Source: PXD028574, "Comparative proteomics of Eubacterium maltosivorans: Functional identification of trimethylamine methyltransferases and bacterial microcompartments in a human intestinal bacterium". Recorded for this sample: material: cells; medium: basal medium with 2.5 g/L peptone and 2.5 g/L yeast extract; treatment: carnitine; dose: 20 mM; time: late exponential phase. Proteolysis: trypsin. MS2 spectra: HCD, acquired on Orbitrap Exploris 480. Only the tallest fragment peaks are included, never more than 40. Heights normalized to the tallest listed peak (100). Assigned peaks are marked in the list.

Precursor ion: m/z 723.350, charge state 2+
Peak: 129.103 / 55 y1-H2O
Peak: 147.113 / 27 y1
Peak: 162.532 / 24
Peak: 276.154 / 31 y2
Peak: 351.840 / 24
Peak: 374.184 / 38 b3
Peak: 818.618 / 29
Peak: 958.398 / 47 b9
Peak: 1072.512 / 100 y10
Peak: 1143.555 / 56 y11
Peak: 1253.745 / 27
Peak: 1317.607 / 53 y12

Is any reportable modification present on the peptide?
Yes. Mods: propionamide on C2.

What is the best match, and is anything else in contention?
KC(+71.04)APDEAGDIVEK
Match confidence: probable, 90%